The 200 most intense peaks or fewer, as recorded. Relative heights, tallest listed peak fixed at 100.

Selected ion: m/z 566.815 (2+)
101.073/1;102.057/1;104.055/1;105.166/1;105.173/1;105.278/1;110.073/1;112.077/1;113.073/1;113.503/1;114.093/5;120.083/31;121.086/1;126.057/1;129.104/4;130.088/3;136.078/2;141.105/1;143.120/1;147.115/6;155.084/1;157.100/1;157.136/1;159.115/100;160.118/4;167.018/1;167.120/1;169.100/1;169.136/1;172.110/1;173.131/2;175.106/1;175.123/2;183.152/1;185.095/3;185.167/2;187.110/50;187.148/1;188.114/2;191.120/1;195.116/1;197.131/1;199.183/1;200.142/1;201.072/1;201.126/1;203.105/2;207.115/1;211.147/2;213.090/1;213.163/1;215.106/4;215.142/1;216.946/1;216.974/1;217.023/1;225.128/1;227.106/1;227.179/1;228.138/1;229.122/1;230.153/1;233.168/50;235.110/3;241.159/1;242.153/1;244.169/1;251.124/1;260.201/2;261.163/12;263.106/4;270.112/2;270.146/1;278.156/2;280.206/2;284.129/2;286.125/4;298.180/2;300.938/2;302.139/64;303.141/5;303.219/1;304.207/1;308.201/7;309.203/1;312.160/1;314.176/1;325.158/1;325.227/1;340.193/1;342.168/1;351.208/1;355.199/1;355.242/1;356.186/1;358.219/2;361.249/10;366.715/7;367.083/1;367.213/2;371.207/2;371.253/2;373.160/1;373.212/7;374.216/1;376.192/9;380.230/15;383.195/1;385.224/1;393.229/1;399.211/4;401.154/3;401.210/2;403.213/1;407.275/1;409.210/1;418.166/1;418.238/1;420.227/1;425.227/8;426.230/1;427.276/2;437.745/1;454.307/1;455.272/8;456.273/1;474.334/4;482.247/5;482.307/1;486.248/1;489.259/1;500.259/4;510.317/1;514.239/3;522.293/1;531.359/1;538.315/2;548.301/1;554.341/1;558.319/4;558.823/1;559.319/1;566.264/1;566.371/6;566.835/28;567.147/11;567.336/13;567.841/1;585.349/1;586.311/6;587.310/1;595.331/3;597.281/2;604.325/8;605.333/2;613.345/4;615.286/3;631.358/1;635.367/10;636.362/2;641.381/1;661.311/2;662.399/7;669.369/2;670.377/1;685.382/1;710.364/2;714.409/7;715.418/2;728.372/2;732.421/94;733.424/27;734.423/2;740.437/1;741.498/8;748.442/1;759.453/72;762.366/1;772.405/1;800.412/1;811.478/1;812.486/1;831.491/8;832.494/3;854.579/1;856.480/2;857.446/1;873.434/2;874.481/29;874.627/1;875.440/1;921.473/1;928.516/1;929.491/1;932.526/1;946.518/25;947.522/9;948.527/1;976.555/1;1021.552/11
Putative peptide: SVDVPPIFMK
Estimated confidence: 99%
Chemical formula: C53H85N11O14S | Theoretical neutral mass: 1131.5998 Da | Share of listed intensity explained: 59% | Protein: Glutamate-1-semialdehyde 2,1-aminomutase (hemL, A0AAW8RCU7) | Protein positions: 31-40 | Taxon: Carnobacterium divergens | Neutral mass: 1131.615 Da | Residues the ladder does not order: S1-V2
Marked peaks: y1 at 147.12, y2 at 278.16, y3 at 425.23, y4 at 538.32, y5 at 635.37, y6 at 732.42, y6²⁺ at 366.72, y7 at 831.49, y8 at 946.52, b2 at 187.11, b3 at 302.14, b4 at 401.21, y1-H2O at 129.10, y1-NH3 at 130.09, y8-H2O at 928.52, y8-NH3 at 929.49, b2-H2O at 169.10, b3-H2O at 284.13, b4-H2O at 383.20, a2 at 159.12, a4 at 373.21, int(PP-CO) at 167.12, int(VP-CO) at 169.14, int(PI-CO) at 183.15, int(PP) at 195.12, int(VP) at 197.13, int(PI) at 211.15, int(VD) at 215.11, int(IF-CO) at 233.17, int(IF) at 261.16, int(PPI) at 308.20, int(DVP) at 312.16, int(VDV) at 314.18, int(PIF) at 358.22, int(PPIF) at 455.27, int(PIFM) at 489.26, int(PPIFM) at 586.31, imm M at 104.06, imm F at 120.08, imm F 13C at 121.09, a2 13C at 160.12, b2 13C at 188.11, b3 13C at 303.14, int(PPI) 13C at 309.20, y6²⁺ 13C at 367.21, a4 13C at 374.22, y3 13C at 426.23, int(PPIF) 13C at 456.27, int(PPIFM) 13C at 587.31, y6 13C at 733.42, y6 13C2 at 734.42, y7 13C at 832.49, y8 13C at 947.52, y8 13C2 at 948.53
Apparently also in the isolation window: RLDILEAFR, charge 2, m/z 566.84; its peaks: y1 at 175.12, b3 at 385.22, y3 at 393.23, b6 at 740.44, y6 at 748.44, b7 at 811.48, y8 at 976.56

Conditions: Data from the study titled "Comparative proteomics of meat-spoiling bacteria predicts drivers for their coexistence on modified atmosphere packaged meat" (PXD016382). Recorded for this sample: material: bacterial cells; medium: meat simulation medium; time: exponential growth phase. The protease here was trypsin. The instrument was Q Exactive HF-X, and the fragmentation method was HCD.